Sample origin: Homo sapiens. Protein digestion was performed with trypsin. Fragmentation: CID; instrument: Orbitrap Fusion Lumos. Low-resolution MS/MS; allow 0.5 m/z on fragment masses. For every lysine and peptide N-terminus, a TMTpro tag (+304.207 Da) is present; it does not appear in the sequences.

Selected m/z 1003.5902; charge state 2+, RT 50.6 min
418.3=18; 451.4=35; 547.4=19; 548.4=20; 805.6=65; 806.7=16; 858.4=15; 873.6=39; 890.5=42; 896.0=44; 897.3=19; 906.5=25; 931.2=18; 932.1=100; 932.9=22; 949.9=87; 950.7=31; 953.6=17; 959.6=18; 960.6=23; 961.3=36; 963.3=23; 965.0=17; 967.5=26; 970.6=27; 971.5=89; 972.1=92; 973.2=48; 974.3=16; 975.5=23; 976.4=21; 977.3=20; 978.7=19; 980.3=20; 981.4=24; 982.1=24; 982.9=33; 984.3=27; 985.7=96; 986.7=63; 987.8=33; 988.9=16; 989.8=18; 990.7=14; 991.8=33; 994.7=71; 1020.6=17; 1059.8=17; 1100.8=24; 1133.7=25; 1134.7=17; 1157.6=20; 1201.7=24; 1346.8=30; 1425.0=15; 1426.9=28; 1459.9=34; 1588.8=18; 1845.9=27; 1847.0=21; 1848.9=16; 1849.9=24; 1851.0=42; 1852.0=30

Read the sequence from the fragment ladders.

The neutral mass calculated from the precursor m/z 1003.5902 and charge 2+ is 2005.166 Da.

With water plus a proton (19.018) as the starting point, the y ladder from the C-terminus reads:
y1 451.4: +432.4 = K(+304.21)
y? 805.6: +354.2 = a gap that this step does not resolve
y? 906.5: +100.9 = T
y? 1020.6: +114.1 = N
y? 1133.7: +113.1 = L/I
y? 1346.8: +213.1 = possibly G + R, or N + V
y? 1459.9: +113.1 = L/I
y? 1588.8: +128.9 = E
What remains between the final y ion and the whole peptide (MH+)? 417.4 = L/I with the terminal +304.21

b series, N-terminal residue first, counted from a proton (1.007):
b1 418.3: +417.3 = L/I with the terminal +304.21
b2 547.4: +129.1 = E
b? 873.6: +326.2 = possibly Y + Y
b? 1100.8: +227.2 = possibly A + R, or L/I + N, or Q + V
b? 1201.7: +100.9 = T
b? 1426.9: +225.2 = possibly P + Q
Between the last b ion and the whole peptide (MH+ - H2O): 561.3 = possibly E + K(+304.21)

From b 1426.9, y 451.4 and the neutral mass: 128.9 = E

From these steps alone: LEL{213.1}LNT{225.2}EK. Each L may be isoleucine.

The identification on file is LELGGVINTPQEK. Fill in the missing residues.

GGV accounts for the 213.1 gap (calc. 213.111).
PQ accounts for the 225.2 gap (calc. 225.111).
The whole peptide comes to 2005.170 Da, against 2005.166 measured.

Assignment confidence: confident, 99%
Identified fragments:
- p-H2O++, 994.7
- y4, 805.6
- b6, 873.6
- y1, 451.4
- y11, 1459.9
- y10, 1346.8
- b11, 1426.9
- y5, 906.5
- y7, 1133.7
- b8, 1100.8
- b9, 1201.7
- b2, 547.4
- b1, 418.3
- y12, 1588.8
- y7 iso1, 1134.7
- y6, 1020.6
- y4 iso1, 806.7